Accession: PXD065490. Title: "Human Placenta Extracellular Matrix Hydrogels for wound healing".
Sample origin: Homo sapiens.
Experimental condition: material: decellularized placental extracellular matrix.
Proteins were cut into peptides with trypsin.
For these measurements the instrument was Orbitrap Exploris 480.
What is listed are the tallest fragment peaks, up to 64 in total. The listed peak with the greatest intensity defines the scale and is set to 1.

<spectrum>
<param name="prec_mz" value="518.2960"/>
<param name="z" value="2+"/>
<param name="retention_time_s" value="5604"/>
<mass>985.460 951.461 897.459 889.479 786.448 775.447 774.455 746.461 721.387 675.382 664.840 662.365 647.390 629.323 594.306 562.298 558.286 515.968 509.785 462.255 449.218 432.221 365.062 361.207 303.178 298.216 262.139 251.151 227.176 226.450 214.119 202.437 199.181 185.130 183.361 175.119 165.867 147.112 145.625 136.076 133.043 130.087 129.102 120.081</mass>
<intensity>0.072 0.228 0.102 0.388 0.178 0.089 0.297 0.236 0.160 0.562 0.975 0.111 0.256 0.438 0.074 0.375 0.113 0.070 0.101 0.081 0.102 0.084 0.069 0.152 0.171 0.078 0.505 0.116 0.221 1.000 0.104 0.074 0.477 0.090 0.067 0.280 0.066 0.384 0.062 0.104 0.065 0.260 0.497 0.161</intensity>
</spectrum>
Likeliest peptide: RYELIVDK (99%)
PTMs: none | Elemental formula: C47H78N12O14 | Mass error: +1.4 ppm | Intensity explained: 39% | Bonds covered: 5 of 7 | Protein match: Laminin subunit alpha-4 (LAMA4, Q16363) | Residues: 1323-1330 | Organism: Homo sapiens | Precursor neutral mass: 1034.577 Da | Order taken from the database: R1-E3
Assignments: y1 147.112, y2 262.139, y3 361.207, b3 449.218, b4 562.298, b5 675.382, b6 774.455, b7 889.479, y1-H2O 129.102, y1-NH3 130.087, a5 647.390, p-NH3++ 509.785, imm(Y) 136.076